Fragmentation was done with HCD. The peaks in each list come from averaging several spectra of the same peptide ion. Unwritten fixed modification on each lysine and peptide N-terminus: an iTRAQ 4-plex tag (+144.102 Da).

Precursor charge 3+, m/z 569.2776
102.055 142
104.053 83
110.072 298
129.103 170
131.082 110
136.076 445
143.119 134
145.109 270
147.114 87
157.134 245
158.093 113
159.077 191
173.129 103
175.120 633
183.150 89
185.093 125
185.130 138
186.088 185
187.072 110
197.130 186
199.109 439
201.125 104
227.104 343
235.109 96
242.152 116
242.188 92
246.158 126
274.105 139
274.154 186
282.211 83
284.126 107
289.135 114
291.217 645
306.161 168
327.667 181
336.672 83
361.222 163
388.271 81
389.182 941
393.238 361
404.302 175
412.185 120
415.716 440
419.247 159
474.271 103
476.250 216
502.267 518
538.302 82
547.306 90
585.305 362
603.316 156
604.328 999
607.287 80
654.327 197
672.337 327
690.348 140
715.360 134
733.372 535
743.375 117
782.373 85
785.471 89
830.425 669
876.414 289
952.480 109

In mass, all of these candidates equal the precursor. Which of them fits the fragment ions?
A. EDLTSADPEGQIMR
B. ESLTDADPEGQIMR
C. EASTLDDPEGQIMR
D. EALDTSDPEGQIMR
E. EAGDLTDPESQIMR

A - EDLTSADPEGQIMR. Number of matched b and y ions: 14 for A, 12 for B, 10 for C, 10 for D and 5 for E.

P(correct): 99%
Fragment annotation:
175.120  y1
306.161  y2
419.247  y3
547.306  y4
604.328  y5
733.372  y6
830.425  y7
415.716  y7++
274.154  b1
389.182  b2
502.267  b3
603.316  b4
690.348  b5
876.414  b7
158.093  y1-NH3
289.135  y2-NH3
715.360  y6-H2O
585.305  b4-H2O
672.337  b5-H2O
743.375  b6-H2O
246.158  a1
474.271  a3
131.082  internal SA-CO
159.077  internal SA
186.088  internal GQ
187.072  internal AD
199.109  internal PE-CO
227.104  internal PE
242.152  internal QI
274.105  internal SAD
284.126  internal ADP
412.185  internal PEGQ
102.055  imm(E)
104.053  imm(M)
145.109  tag ion